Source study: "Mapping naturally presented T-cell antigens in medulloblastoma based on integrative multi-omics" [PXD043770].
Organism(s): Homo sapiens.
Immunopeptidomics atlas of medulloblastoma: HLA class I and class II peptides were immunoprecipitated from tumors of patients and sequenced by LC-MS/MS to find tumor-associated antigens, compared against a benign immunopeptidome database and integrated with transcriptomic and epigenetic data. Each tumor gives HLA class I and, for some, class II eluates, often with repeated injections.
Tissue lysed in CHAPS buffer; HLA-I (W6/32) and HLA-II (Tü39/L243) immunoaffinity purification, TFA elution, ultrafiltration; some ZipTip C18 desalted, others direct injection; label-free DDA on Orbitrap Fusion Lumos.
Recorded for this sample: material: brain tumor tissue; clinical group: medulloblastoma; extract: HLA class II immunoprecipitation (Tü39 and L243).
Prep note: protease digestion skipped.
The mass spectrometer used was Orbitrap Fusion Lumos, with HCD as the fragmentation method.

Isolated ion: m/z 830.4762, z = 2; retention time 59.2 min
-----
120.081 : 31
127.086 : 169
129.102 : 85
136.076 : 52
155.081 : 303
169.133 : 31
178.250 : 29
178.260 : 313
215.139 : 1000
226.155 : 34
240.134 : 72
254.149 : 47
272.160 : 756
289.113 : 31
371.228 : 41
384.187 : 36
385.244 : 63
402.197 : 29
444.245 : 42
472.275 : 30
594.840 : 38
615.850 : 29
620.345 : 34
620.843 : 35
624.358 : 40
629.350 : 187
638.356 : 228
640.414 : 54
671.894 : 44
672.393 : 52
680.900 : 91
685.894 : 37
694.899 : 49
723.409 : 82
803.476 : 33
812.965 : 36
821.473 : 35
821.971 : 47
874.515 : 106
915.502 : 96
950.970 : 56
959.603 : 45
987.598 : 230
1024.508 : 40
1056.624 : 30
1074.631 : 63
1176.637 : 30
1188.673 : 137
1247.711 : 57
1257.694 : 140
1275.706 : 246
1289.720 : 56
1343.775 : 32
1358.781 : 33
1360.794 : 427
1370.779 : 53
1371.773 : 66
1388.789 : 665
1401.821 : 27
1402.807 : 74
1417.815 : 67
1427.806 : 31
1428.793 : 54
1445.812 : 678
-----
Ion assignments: 127.09 is GP-CO internal, 136.08 is Imm-Y, 155.08 is GP internal, 215.14 is y2, 240.13 is b2-H2O, 254.15 is y3-H2O, 272.16 is y3, 289.11 is SNS internal, 371.23 is b3, 385.24 is y4, 402.20 is LSNS internal, 472.28 is y5, 594.84 is b10²⁺, 629.35 is b11-H2O²⁺, 638.36 is b11²⁺, 640.41 is b5, 685.89 is b12-H2O²⁺, 694.90 is b12²⁺, 723.41 is b13²⁺, 803.48 is b6, 821.47 is parent-H2O²⁺, 821.97 is parent-H2O²⁺ iso1, 874.52 is b7, 959.60 is a8, 987.60 is b8, 1056.62 is b9-H2O, 1074.63 is b9, 1176.64 is y11, 1188.67 is b10, 1247.71 is a11, 1257.69 is b11-H2O, 1275.71 is b11, 1289.72 is y12, 1360.79 is a12, 1370.78 is b12-H2O, 1371.77 is b12-NH3, 1388.79 is b12, 1402.81 is y13, 1417.82 is a13, 1427.81 is b13-H2O, 1428.79 is b13-NH3, 1445.81 is b13
Best hit: EKILRYALSNSIGPV
Reliability: 99%
Molecular formula: C75H126N20O22
Theoretical neutral mass: 1658.9356 Da
Precursor mass error: +1.4 ppm
Matched intensity: 84%
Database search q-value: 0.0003
Source protein: Nidogen-1 (NID1, P14543)
Location: 646-660
Species: Homo sapiens
Observed mass: 1658.938 Da